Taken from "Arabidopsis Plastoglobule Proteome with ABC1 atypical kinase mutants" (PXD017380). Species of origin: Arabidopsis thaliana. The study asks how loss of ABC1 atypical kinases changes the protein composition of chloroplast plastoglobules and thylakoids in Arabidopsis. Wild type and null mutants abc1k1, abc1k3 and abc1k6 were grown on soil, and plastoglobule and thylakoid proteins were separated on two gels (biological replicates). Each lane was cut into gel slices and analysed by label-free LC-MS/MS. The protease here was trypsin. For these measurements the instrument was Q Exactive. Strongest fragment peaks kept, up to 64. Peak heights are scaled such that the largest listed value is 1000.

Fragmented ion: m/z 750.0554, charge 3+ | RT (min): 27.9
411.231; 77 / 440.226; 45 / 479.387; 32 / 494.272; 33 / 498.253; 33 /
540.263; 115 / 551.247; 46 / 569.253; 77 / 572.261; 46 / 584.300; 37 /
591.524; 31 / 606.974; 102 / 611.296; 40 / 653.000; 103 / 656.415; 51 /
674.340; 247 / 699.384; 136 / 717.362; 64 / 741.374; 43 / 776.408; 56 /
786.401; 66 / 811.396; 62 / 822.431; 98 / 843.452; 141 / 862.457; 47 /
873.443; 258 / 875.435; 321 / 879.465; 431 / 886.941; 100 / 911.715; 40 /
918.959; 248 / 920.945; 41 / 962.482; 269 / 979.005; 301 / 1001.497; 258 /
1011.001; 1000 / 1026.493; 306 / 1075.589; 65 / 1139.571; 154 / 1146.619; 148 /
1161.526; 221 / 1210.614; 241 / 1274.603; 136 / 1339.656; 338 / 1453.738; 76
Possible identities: {"VKPSSPAELEALM[+15.9949]GPK[+57.0215]EYTK": 0.70}
Measured neutral mass: 2247.144 Da
Ions assigned: y(3) = 411.231 | y(7)++ = 440.226 | y(4) = 540.263 | int PSSPAE = 569.253 | y(6) = 822.431 | y(15)++ = 875.435 | y(7) = 879.465 | y(16)++ = 918.959 | y(17)++ = 962.482 | y(18)-CH4SO++ = 979.005 | y(18)++ = 1011.001 | y(8) = 1026.493 | y(9) = 1139.571 | y(10)-CH4SO = 1146.619 | y(10) = 1210.614 | y(11) = 1339.656